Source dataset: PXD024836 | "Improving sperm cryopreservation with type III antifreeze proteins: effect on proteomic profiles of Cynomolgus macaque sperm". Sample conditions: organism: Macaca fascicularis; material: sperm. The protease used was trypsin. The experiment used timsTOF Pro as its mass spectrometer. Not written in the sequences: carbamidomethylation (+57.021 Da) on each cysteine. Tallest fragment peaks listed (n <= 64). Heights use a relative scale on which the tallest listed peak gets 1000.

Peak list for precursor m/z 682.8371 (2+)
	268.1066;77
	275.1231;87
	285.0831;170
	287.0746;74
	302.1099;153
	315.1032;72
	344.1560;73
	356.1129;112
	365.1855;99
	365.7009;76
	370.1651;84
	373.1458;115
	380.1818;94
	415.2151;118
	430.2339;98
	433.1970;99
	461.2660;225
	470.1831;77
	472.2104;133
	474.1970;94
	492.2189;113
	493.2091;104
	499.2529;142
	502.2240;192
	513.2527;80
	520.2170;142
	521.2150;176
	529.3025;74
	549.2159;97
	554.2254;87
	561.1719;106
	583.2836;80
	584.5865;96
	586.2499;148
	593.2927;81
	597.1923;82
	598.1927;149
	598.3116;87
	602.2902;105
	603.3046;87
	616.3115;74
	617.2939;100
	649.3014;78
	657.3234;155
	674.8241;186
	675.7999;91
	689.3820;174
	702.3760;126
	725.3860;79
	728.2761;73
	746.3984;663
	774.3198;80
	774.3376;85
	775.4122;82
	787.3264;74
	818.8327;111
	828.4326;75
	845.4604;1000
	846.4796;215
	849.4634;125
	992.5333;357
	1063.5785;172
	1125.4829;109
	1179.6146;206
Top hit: WDAFVGLDNTVK, probability 99%
PTMs: none
Monoisotopic mass: 1363.6772 Da
Mass error: -12.9 ppm
Intensity explained: 37%
Bond coverage: 6 of 11
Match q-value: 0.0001
Measured neutral mass: 1363.660 Da
Labelled peaks:
	268.1066;77 unknown
	275.1231;87 unknown
	285.0831;170 unknown
	287.0746;74 unknown
	302.1099;153 b2
	315.1032;72 unknown
	344.1560;73 unknown
	356.1129;112 unknown
	365.1855;99 y7-NH3(2+)
	365.7009;76 unknown
	370.1651;84 unknown
	373.1458;115 b3
	380.1818;94 unknown
	415.2151;118 unknown
	430.2339;98 unknown
	433.1970;99 unknown
	461.2660;225 y4
	470.1831;77 unknown
	472.2104;133 unknown
	474.1970;94 unknown
	492.2189;113 a4
	493.2091;104 unknown
	499.2529;142 unknown
	502.2240;192 unknown
	513.2527;80 unknown
	520.2170;142 b4
	521.2150;176 unknown
	529.3025;74 unknown
	549.2159;97 unknown
	554.2254;87 unknown
	561.1719;106 unknown
	583.2836;80 unknown
	584.5865;96 unknown
	586.2499;148 unknown
	593.2927;81 unknown
	597.1923;82 unknown
	598.1927;149 unknown
	598.3116;87 unknown
	602.2902;105 unknown
	603.3046;87 unknown
	616.3115;74 unknown
	617.2939;100 unknown
	649.3014;78 unknown
	657.3234;155 unknown
	674.8241;186 unknown
	675.7999;91 unknown
	689.3820;174 y6
	702.3760;126 unknown
	725.3860;79 unknown
	728.2761;73 unknown
	746.3984;663 y7
	774.3198;80 unknown
	774.3376;85 unknown
	775.4122;82 unknown
	787.3264;74 unknown
	818.8327;111 unknown
	828.4326;75 y8-NH3
	845.4604;1000 y8
	846.4796;215 unknown
	849.4634;125 unknown
	992.5333;357 y9
	1063.5785;172 y10
	1125.4829;109 unknown
	1179.6146;206 unknown